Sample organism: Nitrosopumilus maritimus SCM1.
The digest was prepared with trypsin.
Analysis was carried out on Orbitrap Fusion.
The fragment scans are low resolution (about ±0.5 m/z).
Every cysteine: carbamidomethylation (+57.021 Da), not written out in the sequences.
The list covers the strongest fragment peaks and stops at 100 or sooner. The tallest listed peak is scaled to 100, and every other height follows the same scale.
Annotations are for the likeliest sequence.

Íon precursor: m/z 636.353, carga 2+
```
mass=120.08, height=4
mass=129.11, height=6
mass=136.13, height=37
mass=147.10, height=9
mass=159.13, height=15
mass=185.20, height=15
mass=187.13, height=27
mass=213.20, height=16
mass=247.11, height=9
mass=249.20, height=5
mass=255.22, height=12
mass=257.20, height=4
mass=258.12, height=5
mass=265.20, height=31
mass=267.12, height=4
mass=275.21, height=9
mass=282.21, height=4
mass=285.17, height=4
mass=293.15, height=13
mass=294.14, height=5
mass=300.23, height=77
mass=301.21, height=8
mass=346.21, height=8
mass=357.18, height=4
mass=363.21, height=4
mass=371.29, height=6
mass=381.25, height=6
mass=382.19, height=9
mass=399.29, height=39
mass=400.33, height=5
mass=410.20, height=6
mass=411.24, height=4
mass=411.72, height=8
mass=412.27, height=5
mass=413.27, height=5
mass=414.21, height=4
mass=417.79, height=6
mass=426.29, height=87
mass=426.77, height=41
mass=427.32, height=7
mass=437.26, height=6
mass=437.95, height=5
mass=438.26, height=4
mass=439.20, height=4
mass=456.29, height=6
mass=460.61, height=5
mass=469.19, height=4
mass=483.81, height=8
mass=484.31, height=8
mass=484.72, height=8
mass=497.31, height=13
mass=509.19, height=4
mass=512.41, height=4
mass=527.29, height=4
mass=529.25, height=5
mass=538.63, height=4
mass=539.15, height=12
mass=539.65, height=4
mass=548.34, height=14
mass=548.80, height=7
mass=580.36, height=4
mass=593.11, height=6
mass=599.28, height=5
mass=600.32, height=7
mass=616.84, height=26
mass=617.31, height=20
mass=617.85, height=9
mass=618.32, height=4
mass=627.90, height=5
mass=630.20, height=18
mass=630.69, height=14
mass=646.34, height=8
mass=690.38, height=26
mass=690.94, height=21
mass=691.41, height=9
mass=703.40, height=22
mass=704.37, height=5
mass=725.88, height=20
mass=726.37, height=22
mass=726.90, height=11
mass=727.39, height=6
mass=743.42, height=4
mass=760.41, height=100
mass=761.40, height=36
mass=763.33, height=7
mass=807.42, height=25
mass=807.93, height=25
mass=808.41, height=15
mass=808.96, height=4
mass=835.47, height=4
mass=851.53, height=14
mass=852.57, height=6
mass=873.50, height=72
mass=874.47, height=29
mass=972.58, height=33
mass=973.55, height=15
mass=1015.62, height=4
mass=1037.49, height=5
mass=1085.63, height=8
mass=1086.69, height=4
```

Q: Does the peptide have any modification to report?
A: None to report.

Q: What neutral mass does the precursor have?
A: By the relation M = (m/z − 1.00728) × 2, M is 1270.691 Da.

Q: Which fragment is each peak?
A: 129.11 (y1-H2O); 147.10 (y1); 159.13 (a2); 187.13 (b2); 257.20 (y2-H2O); 275.21 (y2); 282.21 (b3-H2O); 300.23 (b3); 346.21 (y3); 371.29 (a4); 381.25 (b4-H2O); 399.29 (b4); 400.33 (b4 13C); 437.26 (y9^2); 484.31 (a5); 512.41 (b5); 646.34 (y6); 703.40 (y7); 704.37 (y7 13C); 743.42 (y8-NH3); 760.41 (y8); 761.40 (y8 13C); 873.50 (y9); 874.47 (y9 13C); 972.58 (y10); 973.55 (y10 13C); 1085.63 (y11); 1086.69 (y11 13C)

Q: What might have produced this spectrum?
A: SVIVIGGGNEAQK - 99%

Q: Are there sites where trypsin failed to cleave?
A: The peptide contains none.

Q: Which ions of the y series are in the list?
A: y1, y2, y3, y6, y7, y8, y9, y10 and y11.

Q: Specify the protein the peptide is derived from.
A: precorrin-2 dehydrogenase (Nmar_0511, A9A1Z4), residues 11 to 23.